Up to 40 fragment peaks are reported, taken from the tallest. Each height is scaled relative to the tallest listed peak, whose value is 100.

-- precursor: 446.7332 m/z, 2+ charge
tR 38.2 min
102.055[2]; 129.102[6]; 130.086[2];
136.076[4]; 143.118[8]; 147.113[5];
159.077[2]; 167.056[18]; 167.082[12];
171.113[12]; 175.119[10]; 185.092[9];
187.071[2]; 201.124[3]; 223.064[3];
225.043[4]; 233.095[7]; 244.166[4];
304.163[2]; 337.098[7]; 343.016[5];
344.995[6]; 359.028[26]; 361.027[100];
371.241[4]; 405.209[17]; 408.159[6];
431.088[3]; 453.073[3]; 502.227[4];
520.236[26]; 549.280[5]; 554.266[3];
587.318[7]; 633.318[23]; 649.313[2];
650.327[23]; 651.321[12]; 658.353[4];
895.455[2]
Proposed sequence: VAAPYM(ox)PK
Chance of being right: 0.90
Mods: oxidation on M6; Formula: C41H65N9O11S; Calculated monoisotopic mass: 891.4524 Da; Mass error: -0.6 ppm; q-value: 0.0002; Observed mass: 891.452 Da; Order not shown by the fragments: V1-A2, Y5-M6
Fragment ions: 147.113 y1 +K | 244.166 y2 +P | 554.266 y4 +YM(ox) | 651.321 y5 +P | 171.113 b2 +VA | 129.102 y1-H2O | 130.086 y1-NH3 | 587.318 y5-CH4SO | 658.353 y6-CH4SO | 143.118 a2 | 136.076 immonium Y

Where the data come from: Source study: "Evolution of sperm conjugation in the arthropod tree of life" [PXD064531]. Sample details: organism: Cuerna striata; material: spermatostyles (pooled from several males); extract: SDS-PAGE gel slice, in-gel tryptic digest; fraction: gel slice 3. The digestion used trypsin. Instrument for these spectra: Orbitrap Fusion Lumos.